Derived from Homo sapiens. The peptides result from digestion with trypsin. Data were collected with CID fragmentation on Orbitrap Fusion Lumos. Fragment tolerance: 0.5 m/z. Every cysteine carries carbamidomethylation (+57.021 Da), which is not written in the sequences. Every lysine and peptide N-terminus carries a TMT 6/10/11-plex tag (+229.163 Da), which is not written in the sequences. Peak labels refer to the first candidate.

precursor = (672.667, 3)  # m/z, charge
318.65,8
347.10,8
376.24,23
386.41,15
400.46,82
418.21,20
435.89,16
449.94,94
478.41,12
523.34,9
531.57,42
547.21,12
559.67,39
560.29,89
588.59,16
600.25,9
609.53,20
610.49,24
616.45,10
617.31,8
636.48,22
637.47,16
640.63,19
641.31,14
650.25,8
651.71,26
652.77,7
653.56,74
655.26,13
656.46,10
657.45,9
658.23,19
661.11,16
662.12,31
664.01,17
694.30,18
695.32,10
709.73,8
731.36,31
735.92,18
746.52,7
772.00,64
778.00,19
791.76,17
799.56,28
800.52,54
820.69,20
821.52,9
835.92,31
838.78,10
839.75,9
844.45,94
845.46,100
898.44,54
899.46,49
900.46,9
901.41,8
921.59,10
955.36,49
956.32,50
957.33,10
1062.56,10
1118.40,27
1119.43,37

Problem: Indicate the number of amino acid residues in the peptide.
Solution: A total of 16 residues.

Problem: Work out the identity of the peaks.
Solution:
449.94 y8 2+ or b6 2+
400.46 b5 2+
898.44 b6 or y8
955.36 y9
531.57 b7 2+
559.67 y10 2+ or b8 2+
662.12 b10 2+
799.56 b5
1118.40 y10
636.48 b4
609.53 y11 2+
418.21 y4
694.30 y6
588.59 b9 2+
478.41 y9 2+
547.21 y5
695.32 y6 iso1
921.59 b15 2+
523.34 b3
347.10 y3
318.65 b4 2+

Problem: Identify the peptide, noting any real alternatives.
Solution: HGVLYVYGGM(ox)FEAGDR, confident, 99%

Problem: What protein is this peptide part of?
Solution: Kelch domain-containing protein 4 (KLHDC4, Q8TBB5), residues 441 to 456.